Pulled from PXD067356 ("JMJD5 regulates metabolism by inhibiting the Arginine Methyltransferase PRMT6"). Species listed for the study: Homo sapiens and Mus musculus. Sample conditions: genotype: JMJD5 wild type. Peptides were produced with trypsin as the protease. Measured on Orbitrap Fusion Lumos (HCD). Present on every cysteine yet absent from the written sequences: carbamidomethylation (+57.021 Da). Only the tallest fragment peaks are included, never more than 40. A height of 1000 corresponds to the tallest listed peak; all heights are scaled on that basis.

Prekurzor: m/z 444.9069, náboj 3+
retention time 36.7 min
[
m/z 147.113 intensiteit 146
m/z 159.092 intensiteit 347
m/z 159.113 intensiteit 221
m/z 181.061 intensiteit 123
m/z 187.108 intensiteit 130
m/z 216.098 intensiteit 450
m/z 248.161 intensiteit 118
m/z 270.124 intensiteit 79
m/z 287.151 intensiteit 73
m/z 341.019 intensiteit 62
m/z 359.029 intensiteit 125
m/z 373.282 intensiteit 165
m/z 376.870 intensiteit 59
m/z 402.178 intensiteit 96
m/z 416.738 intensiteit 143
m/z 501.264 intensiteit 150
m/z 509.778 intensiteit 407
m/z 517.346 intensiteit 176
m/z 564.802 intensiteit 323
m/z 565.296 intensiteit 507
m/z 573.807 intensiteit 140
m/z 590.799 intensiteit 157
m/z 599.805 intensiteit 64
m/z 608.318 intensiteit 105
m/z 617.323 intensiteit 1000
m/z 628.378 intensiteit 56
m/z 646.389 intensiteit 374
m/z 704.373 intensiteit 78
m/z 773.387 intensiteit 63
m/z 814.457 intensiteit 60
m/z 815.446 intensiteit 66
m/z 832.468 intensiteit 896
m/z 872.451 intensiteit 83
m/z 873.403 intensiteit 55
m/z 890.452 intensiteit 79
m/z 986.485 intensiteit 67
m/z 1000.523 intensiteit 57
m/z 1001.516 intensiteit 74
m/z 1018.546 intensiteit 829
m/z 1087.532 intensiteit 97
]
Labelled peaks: 147.113 is y1, 248.161 is y2, 517.346 is y4, 646.389 is y5, 832.468 is y6, 416.738 is y6++, 1018.546 is y7, 509.778 is y7++, 573.807 is y8++, 617.323 is y9++, 187.108 is b2, 628.378 is y5-H2O, 814.457 is y6-H2O, 815.446 is y6-NH3, 1001.516 is y7-NH3, 501.264 is y7-NH3++, 564.802 is y8-H2O++, 565.296 is y8-NH3++, 608.318 is y9-H2O++, 159.113 is a2, 216.098 is internal SQ, 402.178 is internal SQW, 159.092 is immonium W
Potential peptides: {"VSQWWERLTK": "99%"}
Precursor mass error: +0.2 ppm
Bond coverage: 8 of 9
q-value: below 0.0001
Taxon: Homo sapiens
Measured neutral mass: 1331.699 Da